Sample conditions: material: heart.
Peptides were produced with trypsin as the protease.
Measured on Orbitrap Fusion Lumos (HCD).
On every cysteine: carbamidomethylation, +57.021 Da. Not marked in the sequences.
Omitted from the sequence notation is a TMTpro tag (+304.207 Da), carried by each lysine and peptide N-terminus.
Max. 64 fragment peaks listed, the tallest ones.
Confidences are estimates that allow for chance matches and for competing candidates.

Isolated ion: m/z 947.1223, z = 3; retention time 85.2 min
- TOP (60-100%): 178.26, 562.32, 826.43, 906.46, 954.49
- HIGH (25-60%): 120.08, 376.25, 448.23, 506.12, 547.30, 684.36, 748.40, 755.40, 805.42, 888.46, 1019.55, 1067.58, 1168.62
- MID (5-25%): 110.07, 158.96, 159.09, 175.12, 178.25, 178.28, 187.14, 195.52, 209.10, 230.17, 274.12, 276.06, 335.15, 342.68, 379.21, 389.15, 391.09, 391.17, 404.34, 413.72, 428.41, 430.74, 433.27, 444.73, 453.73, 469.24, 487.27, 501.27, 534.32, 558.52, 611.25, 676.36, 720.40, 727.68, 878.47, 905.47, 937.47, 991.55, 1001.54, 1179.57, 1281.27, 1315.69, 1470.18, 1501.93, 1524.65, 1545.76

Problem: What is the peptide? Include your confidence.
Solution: AGEWGTICDDDFTLQAAHVLCR
Assignment confidence: high, 99%

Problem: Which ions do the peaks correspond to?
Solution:
906.46  b6
826.43  y7
562.32  b3
954.49  y8
684.36  y5
755.40  y6
1019.55  b7
1067.58  y9
805.42  b5
748.40  b4
888.46  b6-H2O
448.23  y3
1168.62  y10
376.25  b1
120.08  immonium F
506.12  internal-CDDD
547.30  y4
391.09  internal-CDD
175.12  y1
110.07  immonium H
1315.69  y11
1001.54  b7-H2O
335.15  y2
720.40  a4
276.06  internal-CD
159.09  immonium W
1524.65  b11
433.27  b2
878.47  a6
342.68  y5(2+)
534.32  a3
991.55  a7
389.15  internal-ICD
1545.76  y13
1179.57  b8
209.10  internal-AH
413.72  y7(2+)
937.47  y8-NH3
379.21  internal-AAHV
469.24  y8-NH3(2+)
274.12  internal-IC

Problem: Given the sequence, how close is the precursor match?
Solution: Referenced to the computed m/z of 947.1203, the error is +2.1 ppm.